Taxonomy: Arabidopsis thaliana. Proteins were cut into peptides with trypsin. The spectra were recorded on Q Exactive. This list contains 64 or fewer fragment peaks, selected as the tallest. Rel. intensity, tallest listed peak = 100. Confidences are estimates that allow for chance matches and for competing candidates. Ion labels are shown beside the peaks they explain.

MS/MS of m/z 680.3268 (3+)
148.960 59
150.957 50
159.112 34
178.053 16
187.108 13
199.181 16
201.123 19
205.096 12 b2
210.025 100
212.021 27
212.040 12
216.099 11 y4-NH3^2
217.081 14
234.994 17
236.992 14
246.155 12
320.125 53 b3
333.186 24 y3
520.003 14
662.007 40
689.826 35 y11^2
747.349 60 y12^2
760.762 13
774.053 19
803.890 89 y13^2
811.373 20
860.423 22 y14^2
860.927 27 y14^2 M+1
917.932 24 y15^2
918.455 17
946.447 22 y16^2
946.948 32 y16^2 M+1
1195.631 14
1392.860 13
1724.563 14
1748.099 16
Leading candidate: FGDILDC[Carbamidomethyl]QIMLERDTGR
P(correct): 0.90
Share of listed intensity explained: 41%; Cleavages seen: 7 of 16; Neutral mass: 2037.959 Da; Residues whose order the peaks leave open: C7-D14, T15-R17